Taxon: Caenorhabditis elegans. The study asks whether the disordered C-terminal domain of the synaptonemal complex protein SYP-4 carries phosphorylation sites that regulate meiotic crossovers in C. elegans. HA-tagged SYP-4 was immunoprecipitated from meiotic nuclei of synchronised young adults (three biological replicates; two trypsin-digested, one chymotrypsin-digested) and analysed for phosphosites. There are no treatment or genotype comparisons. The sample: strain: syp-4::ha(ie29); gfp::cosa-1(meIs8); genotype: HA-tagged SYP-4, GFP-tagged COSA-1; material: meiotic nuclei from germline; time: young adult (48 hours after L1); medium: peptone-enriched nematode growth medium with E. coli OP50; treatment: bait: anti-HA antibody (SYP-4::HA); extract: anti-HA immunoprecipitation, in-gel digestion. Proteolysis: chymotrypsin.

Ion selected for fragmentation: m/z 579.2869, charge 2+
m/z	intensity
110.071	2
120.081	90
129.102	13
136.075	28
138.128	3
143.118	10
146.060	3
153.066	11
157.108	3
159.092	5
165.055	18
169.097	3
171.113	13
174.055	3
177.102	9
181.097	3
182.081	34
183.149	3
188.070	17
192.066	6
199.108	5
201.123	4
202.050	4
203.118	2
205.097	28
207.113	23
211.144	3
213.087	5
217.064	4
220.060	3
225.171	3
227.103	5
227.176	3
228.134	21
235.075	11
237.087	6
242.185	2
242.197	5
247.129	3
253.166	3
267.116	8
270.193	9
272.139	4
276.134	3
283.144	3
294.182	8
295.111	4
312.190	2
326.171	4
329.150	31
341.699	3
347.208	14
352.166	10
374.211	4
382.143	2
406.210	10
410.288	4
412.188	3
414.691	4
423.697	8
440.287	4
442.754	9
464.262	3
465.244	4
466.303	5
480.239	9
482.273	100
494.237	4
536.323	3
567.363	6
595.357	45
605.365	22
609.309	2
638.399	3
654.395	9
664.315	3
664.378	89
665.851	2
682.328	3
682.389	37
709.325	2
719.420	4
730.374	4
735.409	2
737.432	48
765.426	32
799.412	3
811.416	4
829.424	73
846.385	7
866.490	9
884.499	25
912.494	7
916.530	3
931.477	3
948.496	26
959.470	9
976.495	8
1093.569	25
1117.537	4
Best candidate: RLPDISM(+15.99)FY (confident)
Elemental formula: C53H80N12O15S
Error: +0.5 ppm
Intensity explained: 59%
Backbone bonds with an ion: 6 of 8
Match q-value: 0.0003
Protein: NADH dehydrogenase [ubiquinone] 1 alpha subcomplex subunit 10, mitochondrial (nuo-4, Q21233)
Protein positions: 130-138
Organism: Caenorhabditis elegans
Fragment assignments:
* 482.27 = b4
* 120.08 = imm. F
* 664.38 = b6-18
* 829.42 = b7
* 595.36 = b5
* 682.39 = b6
* 182.08 = y1
* 765.43 = b7-64
* 329.15 = y2
* 136.08 = imm. Y
* 948.50 = a8
* 235.08 = int SM(+15.99)
* 406.21 = b7-18(2+)
* 270.19 = b2
* 959.47 = b8-17
* 654.40 = a6
* 480.24 = b8-17(2+)
* 267.12 = int M(+15.99)F-28
* 976.50 = b8
* 912.49 = b8-64
* 567.36 = a5
* 242.20 = a2
* 213.09 = int PD
* 217.06 = int SM(+15.99)-18
* 811.42 = b7-18
* 326.17 = int LPD
* 295.11 = int M(+15.99)F
* 201.12 = int IS
* 465.24 = b4-17
* 253.17 = b2-17
* 211.14 = int LP
* 183.15 = int LP-28
* 412.19 = y3-64
* 341.70 = b6(2+)
* 464.26 = b4-18
* 382.14 = int SM(+15.99)F